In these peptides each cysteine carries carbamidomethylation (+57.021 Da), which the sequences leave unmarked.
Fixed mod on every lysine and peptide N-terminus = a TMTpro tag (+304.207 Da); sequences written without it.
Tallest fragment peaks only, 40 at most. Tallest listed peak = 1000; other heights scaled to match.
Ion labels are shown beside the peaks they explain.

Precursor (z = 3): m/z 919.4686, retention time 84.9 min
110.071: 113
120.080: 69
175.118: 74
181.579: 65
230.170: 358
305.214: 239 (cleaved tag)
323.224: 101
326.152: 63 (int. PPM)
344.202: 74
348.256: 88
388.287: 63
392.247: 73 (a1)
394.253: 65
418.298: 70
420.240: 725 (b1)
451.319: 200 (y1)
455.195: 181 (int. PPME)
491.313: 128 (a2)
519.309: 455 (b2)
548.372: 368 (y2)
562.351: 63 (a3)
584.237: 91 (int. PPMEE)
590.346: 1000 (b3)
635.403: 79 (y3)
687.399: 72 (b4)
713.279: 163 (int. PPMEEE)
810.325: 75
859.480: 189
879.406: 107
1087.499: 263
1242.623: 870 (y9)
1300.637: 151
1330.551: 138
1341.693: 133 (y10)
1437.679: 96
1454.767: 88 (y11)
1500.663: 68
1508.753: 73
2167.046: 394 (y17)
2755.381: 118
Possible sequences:
1) DVAPPMEEEIVPGNDTTSPK + a sodium ion in place of a proton (+21.982 Da) (site open) - 0.90
Protein match: Microtubule-associated protein 4 (Map4, P27546); Residues: 328-347; Organism: Mus musculus; Measured neutral mass: 2755.384 Da

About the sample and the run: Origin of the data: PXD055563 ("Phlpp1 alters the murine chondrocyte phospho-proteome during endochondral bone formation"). The sample was obtained from Mus musculus. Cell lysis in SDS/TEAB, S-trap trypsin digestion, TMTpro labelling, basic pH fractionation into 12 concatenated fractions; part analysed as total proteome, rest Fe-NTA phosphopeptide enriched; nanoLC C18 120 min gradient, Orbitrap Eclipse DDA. Sample details: material: chondrocytes; extract: total protein (unenriched); fraction: 01. The digestion used trypsin.